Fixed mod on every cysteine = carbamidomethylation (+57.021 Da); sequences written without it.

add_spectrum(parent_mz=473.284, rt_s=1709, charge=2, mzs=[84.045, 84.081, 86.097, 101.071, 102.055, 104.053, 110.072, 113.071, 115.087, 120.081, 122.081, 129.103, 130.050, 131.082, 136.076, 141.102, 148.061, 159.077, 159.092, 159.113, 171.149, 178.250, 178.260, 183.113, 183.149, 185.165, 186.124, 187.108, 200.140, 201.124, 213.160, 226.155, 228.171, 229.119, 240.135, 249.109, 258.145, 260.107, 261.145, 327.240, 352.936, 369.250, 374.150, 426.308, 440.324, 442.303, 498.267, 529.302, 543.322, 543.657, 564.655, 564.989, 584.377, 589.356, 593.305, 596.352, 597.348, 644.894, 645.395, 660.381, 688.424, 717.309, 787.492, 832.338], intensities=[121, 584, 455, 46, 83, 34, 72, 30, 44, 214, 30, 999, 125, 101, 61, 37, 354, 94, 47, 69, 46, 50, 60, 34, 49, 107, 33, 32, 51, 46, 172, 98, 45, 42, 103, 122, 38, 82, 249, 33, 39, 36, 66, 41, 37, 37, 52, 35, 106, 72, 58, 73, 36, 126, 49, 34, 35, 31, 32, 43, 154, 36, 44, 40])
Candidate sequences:
1. ASVVKVLTE, 99%
Modifications: none | Chemical formula: C42H76N10O14 | Share of listed intensity explained: 42% | Source protein: Treacle protein (TCOF1, Q13428) | Organism: Homo sapiens | Measured neutral mass: 944.553 Da | Order taken from the database: A1-S2, K5-V6
Marked peaks:
84.045: immonium E-H2O
84.081: immonium K-NH3
86.097: immonium L/I
102.055: immonium E
130.050: y(1)-H2O
131.082: a(2)
148.061: y(1)
159.077: b(2)
240.135: b(3)-H2O
249.109: y(2)
258.145: b(3)
327.240: int VVK
426.308: int VVKV
440.324: int VKVL
442.303: int KVLT
584.377: b(6)
589.356: y(5)
688.424: y(6)
787.492: y(7)

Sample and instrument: Organism: Homo sapiens. Conditions of this sample: material: cell lysate affinity pull-down; extract: anti-HA pull-down. The protease here was Glu-C. Fragmentation: HCD; instrument: Orbitrap Fusion Lumos.